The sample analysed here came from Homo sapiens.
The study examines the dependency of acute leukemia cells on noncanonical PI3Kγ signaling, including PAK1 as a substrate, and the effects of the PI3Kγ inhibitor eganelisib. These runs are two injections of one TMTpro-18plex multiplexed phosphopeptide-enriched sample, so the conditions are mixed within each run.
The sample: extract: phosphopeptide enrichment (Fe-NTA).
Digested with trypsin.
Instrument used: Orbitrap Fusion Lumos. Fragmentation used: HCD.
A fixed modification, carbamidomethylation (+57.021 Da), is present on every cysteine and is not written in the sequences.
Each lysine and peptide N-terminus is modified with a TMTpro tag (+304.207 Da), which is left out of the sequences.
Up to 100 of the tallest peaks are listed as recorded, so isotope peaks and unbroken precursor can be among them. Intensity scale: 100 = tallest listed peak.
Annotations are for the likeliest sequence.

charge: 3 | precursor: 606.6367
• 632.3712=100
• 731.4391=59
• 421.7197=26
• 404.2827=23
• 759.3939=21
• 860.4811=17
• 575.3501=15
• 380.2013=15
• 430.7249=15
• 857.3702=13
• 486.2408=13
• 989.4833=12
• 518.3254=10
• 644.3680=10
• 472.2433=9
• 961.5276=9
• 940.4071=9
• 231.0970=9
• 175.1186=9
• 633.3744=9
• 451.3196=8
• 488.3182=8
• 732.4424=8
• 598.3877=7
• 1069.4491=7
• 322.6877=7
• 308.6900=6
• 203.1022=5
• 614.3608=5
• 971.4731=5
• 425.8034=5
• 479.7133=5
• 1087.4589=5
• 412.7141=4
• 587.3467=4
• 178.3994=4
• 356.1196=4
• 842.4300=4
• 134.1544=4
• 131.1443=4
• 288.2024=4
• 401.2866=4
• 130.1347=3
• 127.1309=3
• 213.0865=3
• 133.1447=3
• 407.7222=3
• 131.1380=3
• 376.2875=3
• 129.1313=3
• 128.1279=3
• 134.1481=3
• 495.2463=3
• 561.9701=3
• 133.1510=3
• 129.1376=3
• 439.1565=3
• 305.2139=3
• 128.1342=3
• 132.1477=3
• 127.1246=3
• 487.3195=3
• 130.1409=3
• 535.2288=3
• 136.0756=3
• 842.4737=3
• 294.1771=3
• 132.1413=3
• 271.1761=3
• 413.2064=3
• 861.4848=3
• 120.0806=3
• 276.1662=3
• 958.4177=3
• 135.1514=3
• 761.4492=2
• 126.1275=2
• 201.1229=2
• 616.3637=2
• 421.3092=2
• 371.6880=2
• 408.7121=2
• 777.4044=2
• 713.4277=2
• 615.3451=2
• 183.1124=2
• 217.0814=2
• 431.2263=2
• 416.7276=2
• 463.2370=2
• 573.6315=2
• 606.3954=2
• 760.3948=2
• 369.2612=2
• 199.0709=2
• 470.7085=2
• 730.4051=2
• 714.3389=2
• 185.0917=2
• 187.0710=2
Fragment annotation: 175.1186 (y1 +R), 288.2024 (y2 +L), 401.2866 (y3 +L), 488.3182 (y4 +S), 575.3501 (y5 +S), 632.3712 (y6 +G), 731.4391 (y7 +V), 860.4811 (y8 +E), 961.5276 (y9 +T), 404.2827 (b1 +V), 518.3254 (b2 +N), 857.3702 (b5 +S[Phospho]GD), 958.4177 (b6 +T), 1087.4589 (b7 +E), 271.1761 (y2-NH3), 614.3608 (y6-H2O), 615.3451 (y6-NH3), 713.4277 (y7-H2O), 842.4737 (y8-H2O), 587.3467 (b3-H3PO4), 644.3680 (b4-H3PO4), 759.3939 (b5-H3PO4), 940.4071 (b6-H2O), 989.4833 (b7-H3PO4), 1069.4491 (b7-H2O), 376.2875 (a1), 183.1124 (internal SL-H2O), 199.0709 (internal DT-H2O), 201.1229 (internal SL), 203.1022 (internal TE-CO), 213.0865 (internal TE-H2O), 217.0814 (internal DT), 231.0970 (internal TE), 305.2139 (tag ion), 126.1275 (reporter ion), 127.1246 (reporter ion), 127.1309 (reporter ion), 128.1279 (reporter ion), 128.1342 (reporter ion), 129.1313 (reporter ion), 129.1376 (reporter ion), 130.1347 (reporter ion), 130.1409 (reporter ion), 131.1380 (reporter ion), 131.1443 (reporter ion), 132.1413 (reporter ion), 132.1477 (reporter ion), 133.1447 (reporter ion), 133.1510 (reporter ion), 134.1481 (reporter ion), 134.1544 (reporter ion), 135.1514 (reporter ion), 633.3744 (y6 13C), 732.4424 (y7 13C), 760.3948 (b5-H3PO4 13C), 861.4848 (y8 13C)
Top hit: VNS[Phospho]GDTEVGSSLLR
Reliability: 99%
Mods: phosphorylation on S3
Theoretical neutral mass: 1816.8893 Da
Mass error: -0.5 ppm
Explained intensity: 70%
Backbone bonds with an ion: 11 of 13
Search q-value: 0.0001
Species: Homo sapiens